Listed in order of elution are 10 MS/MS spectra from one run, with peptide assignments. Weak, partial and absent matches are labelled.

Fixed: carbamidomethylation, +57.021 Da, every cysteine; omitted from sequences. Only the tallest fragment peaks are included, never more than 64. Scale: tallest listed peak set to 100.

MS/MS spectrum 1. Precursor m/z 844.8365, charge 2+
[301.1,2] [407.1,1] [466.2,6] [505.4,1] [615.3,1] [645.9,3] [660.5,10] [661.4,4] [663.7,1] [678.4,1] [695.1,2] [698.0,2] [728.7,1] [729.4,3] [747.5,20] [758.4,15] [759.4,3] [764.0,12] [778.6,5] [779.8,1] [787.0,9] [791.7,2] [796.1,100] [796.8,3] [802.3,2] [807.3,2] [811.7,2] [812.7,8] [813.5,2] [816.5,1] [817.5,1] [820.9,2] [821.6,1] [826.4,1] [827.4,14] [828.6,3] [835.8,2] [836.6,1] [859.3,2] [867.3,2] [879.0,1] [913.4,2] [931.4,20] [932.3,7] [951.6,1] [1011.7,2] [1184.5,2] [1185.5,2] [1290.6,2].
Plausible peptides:
1. YHGHSM(ox)SDPGVS(ph)YR - 90%
Molecular formula: C68H98N21O26PS | Monoisotopic mass: 1687.6450 Da | Mass error: +7.9 ppm | Bonds covered: 2 of 13 | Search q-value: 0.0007 | Residues whose order the peaks leave open: Y1-M6, S7-D8, P9-R14
Ions assigned: 466.2 b8^2, 645.9 y12-H3PO4^2, 660.5 y6-H3PO4, 729.4 b6, 758.4 y6, 759.4 y6 isotope, 796.1 precursor-H3PO4^2, 931.4 b8, 932.3 b8 isotope, 1290.6 y12-H3PO4

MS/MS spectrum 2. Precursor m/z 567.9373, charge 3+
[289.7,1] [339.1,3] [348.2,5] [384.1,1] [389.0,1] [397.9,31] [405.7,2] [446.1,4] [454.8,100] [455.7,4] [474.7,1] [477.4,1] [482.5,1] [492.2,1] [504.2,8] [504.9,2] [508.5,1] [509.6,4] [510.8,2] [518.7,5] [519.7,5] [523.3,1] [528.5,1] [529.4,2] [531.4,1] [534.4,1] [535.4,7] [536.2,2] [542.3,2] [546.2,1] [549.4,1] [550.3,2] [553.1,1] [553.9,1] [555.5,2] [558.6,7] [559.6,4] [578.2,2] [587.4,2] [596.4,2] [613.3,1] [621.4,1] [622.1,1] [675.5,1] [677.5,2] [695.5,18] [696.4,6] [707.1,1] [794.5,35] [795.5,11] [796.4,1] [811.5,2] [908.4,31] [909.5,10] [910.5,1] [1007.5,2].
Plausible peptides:
1. HLGGSGSVVPGS(ph)PSLDR - 95%
Molecular formula: C68H113N22O27P | Monoisotopic mass: 1700.7883 Da | Mass error: +1.0 ppm | Bonds covered: 4 of 16 | Residues whose order the peaks leave open: H1-V8, G11-S12, P13-R17
Ions assigned: 397.9 b9^2, 454.8 y8^2, 504.2 y9^2, 509.6 b12-H3PO4^2, 558.6 b12^2, 695.5 b8, 696.4 b8 isotope, 794.5 b9, 795.5 b9 isotope, 811.5 y7, 908.4 y8, 909.5 y8 isotope

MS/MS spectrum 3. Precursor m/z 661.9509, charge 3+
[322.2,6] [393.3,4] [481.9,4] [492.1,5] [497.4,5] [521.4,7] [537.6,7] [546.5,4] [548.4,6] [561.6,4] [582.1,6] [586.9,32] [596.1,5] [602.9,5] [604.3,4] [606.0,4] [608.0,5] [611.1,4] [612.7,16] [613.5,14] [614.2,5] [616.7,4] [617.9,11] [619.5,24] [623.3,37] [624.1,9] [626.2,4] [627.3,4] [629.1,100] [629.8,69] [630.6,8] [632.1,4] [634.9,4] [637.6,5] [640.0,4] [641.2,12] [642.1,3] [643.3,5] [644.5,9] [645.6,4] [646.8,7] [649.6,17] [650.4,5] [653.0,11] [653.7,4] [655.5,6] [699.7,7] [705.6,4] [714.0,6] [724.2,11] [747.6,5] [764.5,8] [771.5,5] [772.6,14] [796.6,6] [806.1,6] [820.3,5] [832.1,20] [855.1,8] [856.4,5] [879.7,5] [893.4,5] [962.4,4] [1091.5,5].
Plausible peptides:
1. (pyro)-QESLKS(ph)PEEEDQQAFR - 90%
2. (pyro)-QES(ph)LKSPEEEDQQAFR - 10%
The doubt is over which residue is modified.
Molecular formula: C80H123N22O35P | Monoisotopic mass: 1982.8259 Da | Mass error: +2.5 ppm | Bonds covered: 8 of 15 | Residues whose order the peaks leave open: Q1-L4, K5-E8, F15-R16
Ions assigned (first sequence): 322.2 y2, 393.3 y3, 481.9 b8^2, 497.4 b9-H3PO4^2, 521.4 y4, 619.5 b11-H3PO4^2, 629.1 precursor-H3PO4^3, 649.6 y5, 650.4 y5 isotope, 764.5 y6, 772.6 y12^2, 832.1 b14^2, 856.4 b15-H3PO4^2, 893.4 y7, 962.4 b8, 1091.5 b9

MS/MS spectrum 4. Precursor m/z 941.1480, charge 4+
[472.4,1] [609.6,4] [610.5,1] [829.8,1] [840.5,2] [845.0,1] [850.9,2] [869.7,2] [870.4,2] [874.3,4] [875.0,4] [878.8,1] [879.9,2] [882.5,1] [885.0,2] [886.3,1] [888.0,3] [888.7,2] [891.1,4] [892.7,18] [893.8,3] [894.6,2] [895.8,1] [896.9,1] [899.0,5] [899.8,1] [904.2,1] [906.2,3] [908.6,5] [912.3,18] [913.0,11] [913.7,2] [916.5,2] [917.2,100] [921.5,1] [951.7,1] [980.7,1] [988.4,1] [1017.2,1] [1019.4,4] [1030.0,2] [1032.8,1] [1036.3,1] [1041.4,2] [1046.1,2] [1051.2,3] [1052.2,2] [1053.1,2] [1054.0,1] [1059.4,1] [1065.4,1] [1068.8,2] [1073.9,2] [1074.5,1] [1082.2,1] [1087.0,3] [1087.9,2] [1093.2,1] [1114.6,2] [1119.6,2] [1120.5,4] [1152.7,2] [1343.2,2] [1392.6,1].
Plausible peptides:
1. IGHHS(ph)TSDDSS(ph)AYRSVDEVNYWDKQDHPISR - 10%
2. IGHHS(ph)TSDDSSAYRS(ph)VDEVNYWDKQDHPISR - 10%
3. IGHHSTS(ph)DDSS(ph)AYRSVDEVNYWDKQDHPISR - 10%
4. IGHHSTS(ph)DDSSAYRS(ph)VDEVNYWDKQDHPISR - 5%
The doubt is over which residue is modified.
Ions assigned (first sequence): 609.6 y5, 610.5 y5 isotope, 1019.4 b10-H3PO4

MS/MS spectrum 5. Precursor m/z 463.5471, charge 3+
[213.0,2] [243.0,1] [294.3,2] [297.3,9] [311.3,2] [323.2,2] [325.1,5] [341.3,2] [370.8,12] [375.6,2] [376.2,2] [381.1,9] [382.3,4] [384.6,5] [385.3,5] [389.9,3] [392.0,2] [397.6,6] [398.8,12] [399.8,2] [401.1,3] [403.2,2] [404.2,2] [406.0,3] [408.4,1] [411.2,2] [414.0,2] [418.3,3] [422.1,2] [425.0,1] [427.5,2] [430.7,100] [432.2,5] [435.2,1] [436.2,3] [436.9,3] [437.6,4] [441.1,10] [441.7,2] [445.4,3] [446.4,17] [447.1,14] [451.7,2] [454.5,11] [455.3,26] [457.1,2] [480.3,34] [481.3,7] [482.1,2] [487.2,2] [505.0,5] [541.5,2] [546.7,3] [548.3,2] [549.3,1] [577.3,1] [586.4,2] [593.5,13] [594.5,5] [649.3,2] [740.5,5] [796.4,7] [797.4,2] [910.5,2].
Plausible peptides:
1. T(ph)HSDQFLVSFK - 60%
2. THS(ph)DQFLVSFK - 40%
The doubt is over which residue is modified.
Ions assigned (first sequence): 297.3 y5^2, 325.1 b5^2, 370.8 y6^2, 381.1 y3, 398.8 b6^2, 430.7 precursor-H3PO4^3, 446.4 b7-H2O^2, 455.3 b7^2, 480.3 y4, 481.3 y4 isotope, 505.0 b8^2, 593.5 y5, 594.5 y5 isotope, 649.3 b5, 740.5 y6, 796.4 b6, 797.4 b6 isotope, 910.5 b8-H3PO4

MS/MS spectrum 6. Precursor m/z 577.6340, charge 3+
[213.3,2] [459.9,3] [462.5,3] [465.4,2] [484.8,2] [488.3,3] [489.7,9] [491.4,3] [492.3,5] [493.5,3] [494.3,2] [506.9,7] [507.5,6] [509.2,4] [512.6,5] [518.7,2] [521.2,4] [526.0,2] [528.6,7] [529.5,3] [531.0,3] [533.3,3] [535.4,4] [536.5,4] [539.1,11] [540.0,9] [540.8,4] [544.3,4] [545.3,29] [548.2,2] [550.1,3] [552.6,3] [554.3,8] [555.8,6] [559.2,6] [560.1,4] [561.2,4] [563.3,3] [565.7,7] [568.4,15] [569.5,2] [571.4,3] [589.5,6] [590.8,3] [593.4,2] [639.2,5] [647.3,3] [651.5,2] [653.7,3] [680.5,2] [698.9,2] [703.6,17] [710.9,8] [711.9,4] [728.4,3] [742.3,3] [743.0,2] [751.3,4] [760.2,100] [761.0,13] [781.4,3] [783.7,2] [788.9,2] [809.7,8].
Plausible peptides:
1. LVLEVAQHLGES(ph)TVR - 65%
2. LVLEVAQHLGEST(ph)VR - 30%
The doubt is over which residue is modified.
Ions assigned (first sequence): 213.3 b2, 489.7 y8^2, 554.3 b5, 680.5 b13-H3PO4^2, 703.6 y12^2, 728.4 y6, 760.2 y13^2, 809.7 y14^2

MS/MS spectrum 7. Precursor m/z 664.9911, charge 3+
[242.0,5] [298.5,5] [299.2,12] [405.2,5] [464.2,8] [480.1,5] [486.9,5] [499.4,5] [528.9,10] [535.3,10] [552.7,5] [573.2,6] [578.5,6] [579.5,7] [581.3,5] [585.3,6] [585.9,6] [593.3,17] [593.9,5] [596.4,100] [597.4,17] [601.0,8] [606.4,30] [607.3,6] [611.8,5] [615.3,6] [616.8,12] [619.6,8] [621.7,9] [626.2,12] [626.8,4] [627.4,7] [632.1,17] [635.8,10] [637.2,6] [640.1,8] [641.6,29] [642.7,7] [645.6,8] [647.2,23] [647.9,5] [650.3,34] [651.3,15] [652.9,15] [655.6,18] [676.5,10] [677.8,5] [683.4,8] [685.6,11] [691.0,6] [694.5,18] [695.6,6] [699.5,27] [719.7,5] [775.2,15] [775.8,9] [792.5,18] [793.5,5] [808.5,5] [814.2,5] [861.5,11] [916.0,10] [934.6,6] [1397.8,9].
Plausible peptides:
1. AAS(ph)PAKPSS(ph)LDLVPNLPR - 60%
2. AAS(ph)PAKPS(ph)SLDLVPNLPR - 40%
The doubt is over which residue is modified.
Ions assigned (first sequence): 486.9 b10-H3PO4^2, 499.4 y4, 593.3 b11^2 or y10-H2O^2, 596.4 y5, 597.4 y5 isotope, 601.0 b12-H3PO4^2, 606.4 b6, 607.3 b6 isotope, 645.6 y12-H3PO4^2 or y11^2, 685.6 y12-H2O^2, 694.5 y12^2, 699.5 b13^2, 808.5 y7, 1397.8 b13

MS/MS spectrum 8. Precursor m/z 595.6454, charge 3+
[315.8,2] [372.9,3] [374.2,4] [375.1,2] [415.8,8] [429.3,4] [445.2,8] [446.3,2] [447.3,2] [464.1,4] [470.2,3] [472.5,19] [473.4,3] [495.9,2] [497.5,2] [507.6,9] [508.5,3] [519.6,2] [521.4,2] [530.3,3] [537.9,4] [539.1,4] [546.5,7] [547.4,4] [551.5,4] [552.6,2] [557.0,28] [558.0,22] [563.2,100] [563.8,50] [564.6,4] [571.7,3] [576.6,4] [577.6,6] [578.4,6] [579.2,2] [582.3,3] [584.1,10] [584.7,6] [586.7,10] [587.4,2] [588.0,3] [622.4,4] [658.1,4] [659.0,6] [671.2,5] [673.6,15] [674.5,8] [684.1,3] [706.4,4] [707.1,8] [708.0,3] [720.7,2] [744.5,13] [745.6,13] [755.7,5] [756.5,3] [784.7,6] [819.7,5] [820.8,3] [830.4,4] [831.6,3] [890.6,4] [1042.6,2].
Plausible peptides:
1. KLEVYQS(ph)IADLAVGAK - 98%
Molecular formula: C77H130N19O27P | Monoisotopic mass: 1783.9121 Da | Mass error: +1.3 ppm | Bonds covered: 6 of 15 | Residues whose order the peaks leave open: K1-V4, Y5-S7, D10-L11, V13-K16
Ions assigned: 374.2 y4, 415.8 b7-H3PO4^2, 429.3 y9^2, 445.2 y5, 446.3 y5 isotope, 470.2 b4, 472.5 b8-H3PO4^2, 557.0 b9^2, 563.2 precursor-H3PO4^3, 673.6 y7, 674.5 y7 isotope, 744.5 y8, 830.4 b7-H3PO4, 831.6 b7-H3PO4 isotope

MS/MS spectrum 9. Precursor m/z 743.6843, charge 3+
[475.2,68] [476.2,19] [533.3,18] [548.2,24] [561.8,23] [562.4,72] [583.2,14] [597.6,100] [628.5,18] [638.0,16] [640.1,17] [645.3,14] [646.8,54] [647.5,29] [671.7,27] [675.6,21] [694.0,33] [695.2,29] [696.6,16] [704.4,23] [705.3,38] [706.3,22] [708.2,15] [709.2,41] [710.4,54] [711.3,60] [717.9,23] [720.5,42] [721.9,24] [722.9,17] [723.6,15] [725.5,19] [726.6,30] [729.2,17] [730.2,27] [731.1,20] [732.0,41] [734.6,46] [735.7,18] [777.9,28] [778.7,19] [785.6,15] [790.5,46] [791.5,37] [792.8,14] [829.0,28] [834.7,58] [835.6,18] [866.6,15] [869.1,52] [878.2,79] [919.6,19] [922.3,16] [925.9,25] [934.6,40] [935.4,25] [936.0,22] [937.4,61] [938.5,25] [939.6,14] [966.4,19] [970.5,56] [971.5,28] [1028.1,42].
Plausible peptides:
1. RGT(ph)GGVDTAAVGAVFDISNADR - 55%
2. RGTGGVDT(ph)AAVGAVFDISNADR - 45%
The doubt is over which residue is modified.
Ions assigned (first sequence): 475.2 y4, 476.2 y4 isotope, 533.3 b11^2, 561.8 b12^2, 562.4 y5, 597.6 b13^2, 646.8 b14^2, 671.7 b15-H3PO4^2, 675.6 y6, 711.3 precursor-H3PO4^3, 720.5 b15^2, 729.2 b16-H3PO4^2, 777.9 b16^2, 785.6 b17-H3PO4^2, 790.5 y7, 829.0 b18-H3PO4^2, 834.7 b17^2, 878.2 b18^2, 937.4 y8, 938.5 y8 isotope, 966.4 b10, 970.5 b20^2, 1028.1 b21^2

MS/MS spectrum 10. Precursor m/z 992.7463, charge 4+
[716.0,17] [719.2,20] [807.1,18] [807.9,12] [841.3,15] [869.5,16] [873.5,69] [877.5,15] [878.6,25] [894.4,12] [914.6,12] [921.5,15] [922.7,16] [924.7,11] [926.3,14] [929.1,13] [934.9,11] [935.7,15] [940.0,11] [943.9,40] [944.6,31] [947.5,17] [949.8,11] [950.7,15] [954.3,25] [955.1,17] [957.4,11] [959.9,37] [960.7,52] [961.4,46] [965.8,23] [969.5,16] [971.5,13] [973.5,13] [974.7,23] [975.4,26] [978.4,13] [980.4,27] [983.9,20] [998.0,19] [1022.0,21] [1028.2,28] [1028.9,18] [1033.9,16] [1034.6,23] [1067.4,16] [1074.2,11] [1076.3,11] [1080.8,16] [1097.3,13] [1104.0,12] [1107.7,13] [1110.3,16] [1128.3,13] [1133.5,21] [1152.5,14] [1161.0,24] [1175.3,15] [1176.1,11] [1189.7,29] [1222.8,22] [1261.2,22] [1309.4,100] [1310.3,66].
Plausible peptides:
1. (pyro)-QFIAAQNLGPASGLPTPTSS(ph)PSSSSLPSPLSPTPRPFGR - 15%
2. (pyro)-QFIAAQNLGPASGLPTPTSSPSSSSLPS(ph)PLSPTPRPFGR - 5%
3. (pyro)-QFIAAQNLGPASGLPT(ph)PTSSPSSSSLPSPLSPTPRPFGR - 5%
4. (pyro)-QFIAAQNLGPASGLPTPTSSPSSSS(ph)LPSPLSPTPRPFGR - 5%
The doubt is over which residue is modified.
Ions assigned (first sequence): 869.5 b8, 873.5 y25^3, 1067.4 y20^2, 1175.3 b25-H3PO4^2, 1309.4 y25^2

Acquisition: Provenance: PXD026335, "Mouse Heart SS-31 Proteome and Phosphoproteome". Species: Mus musculus. Recorded for this sample: material: heart; extract: phosphopeptide enrichment (Fe-IMAC); method: LTQ Orbitrap Velos, CID ion trap MS/MS. enzyme=trypsin. Fragmented by CID. Fragment m/z values are accurate only to about 0.5.